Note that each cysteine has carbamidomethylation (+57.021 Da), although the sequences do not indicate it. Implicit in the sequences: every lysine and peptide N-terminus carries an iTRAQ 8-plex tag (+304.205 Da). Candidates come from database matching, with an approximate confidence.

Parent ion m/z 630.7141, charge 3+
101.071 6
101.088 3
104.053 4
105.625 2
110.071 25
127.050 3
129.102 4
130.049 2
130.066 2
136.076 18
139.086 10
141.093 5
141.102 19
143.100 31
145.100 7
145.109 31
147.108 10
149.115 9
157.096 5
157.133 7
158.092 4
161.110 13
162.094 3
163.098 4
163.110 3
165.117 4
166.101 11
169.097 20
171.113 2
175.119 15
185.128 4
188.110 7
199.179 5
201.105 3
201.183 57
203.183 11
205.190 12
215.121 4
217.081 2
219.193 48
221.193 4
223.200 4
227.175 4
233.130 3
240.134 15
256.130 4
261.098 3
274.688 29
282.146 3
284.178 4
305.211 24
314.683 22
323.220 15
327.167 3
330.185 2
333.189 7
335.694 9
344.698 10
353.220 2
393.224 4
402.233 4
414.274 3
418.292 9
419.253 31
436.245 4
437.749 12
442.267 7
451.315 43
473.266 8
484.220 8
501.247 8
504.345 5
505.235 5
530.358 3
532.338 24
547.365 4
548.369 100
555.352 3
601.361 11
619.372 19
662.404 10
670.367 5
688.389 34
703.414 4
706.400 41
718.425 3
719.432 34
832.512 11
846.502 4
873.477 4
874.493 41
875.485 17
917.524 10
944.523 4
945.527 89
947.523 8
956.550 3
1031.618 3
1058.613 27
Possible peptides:
  NLSSPAAIIGNPK: high, 99%
PTMs: only the fixed ones
Elemental formula: C70[13C]14H144N22[15N]2O24
Calculated monoisotopic mass: 1889.1196 Da
Precursor error: +0.5 ppm
Cleavages seen: 11 of 12
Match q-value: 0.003
Taxon: Ctenopharyngodon idella
Precursor neutral mass: 1889.120 Da
Order not shown by the fragments: P5-A6
Marked peaks: 141.102: PA-CO internal, 157.133: AI-CO internal, 169.097: PA internal, 171.113: IG internal, 185.128: AI internal, 199.179: II-CO internal, 227.175: II internal, 240.134: PAA internal, 256.130: SPA internal, 274.688: y2^2+, 305.211: whole tag, 327.167: SPAA internal, 419.253: b1, 451.315: y1, 504.345: a2, 530.358: y2-H2O, 532.338: b2, 548.369: y2, 601.361: b3-H2O, 619.372: b3, 662.404: y3, 688.389: b4-H2O, 706.400: b4, 719.432: y4, 832.512: y5, 874.493: b6, 945.527: b7, 1058.613: b8

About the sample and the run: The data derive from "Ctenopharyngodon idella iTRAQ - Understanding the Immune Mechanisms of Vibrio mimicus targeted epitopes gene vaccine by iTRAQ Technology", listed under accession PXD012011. The specimen is from Ctenopharyngodon idella. Cleaved with trypsin. Instrument used: Q Exactive.